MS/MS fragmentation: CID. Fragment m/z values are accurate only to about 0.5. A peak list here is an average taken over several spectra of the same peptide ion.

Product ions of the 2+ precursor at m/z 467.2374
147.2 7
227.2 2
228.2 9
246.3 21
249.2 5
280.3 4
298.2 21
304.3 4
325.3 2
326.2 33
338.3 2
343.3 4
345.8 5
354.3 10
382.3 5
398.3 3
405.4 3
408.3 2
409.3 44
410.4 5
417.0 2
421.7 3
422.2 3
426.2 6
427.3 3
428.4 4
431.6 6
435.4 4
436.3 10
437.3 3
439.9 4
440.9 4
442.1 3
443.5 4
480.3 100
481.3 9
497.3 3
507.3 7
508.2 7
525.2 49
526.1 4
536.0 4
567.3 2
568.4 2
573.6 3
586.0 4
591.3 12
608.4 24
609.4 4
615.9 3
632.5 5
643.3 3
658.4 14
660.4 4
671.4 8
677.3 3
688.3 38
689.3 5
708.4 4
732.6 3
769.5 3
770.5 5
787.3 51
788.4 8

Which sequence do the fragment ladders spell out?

Charge 2+ and m/z 467.2374 put the neutral mass of the precursor at 932.460 Da.

Stepping through the y ions from the C-terminus, beginning from water plus a proton (19.018):
y1 147.2: +128.2 = K/Q
y2 246.3: +99.1 = V
y3 409.3: +163.0 = Y
y4 480.3: +71.0 = A
y5 608.4: +128.1 = K/Q
Delta mass, final y ion to intact peptide (MH+): 325.1 = residues not identified by this step

b series, N-terminal end first, starting from the mass of a proton (1.007):
b2 227.2: +226.2 = a gap that may be E + P, or L/I + L/I (this step gives no order)
b3 326.2: +99.0 = V
b5 525.2: +199.0 = a gap that may be A + K/Q (this step gives no order)
b6 688.3: +163.1 = Y
b7 787.3: +99.0 = V
Difference between MH+ less water and the last b ion: 128.2 = K/Q

Partial sequence: [226.2]V(K/Q)AYV(K/Q).

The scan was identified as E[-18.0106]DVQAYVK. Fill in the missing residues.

The gap of 226.2 is E[-18.0106]D, calculated 226.059.
Calculated mass 932.460 Da; observed 932.460 Da.

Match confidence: 0.99
Fragment matches: y1 = 147.2, b2 = 227.2, y2-H2O = 228.2, y2 = 246.3, a3 = 298.2, b3 = 326.2, y6^2 = 354.3, y3 = 409.3, y3 isotope = 410.4, a4 = 426.2, b4-H2O = 436.3, y4 = 480.3, y4 isotope = 481.3, a5 = 497.3, b5-H2O = 507.3, b5-NH3 = 508.2, b5 = 525.2, b5 isotope = 526.1, y5-NH3 = 591.3, y5 = 608.4, y5 isotope = 609.4, b6-NH3 = 671.4, b6 = 688.3, b6 isotope = 689.3, b7-H2O = 769.5, b7 = 787.3, b7 isotope = 788.4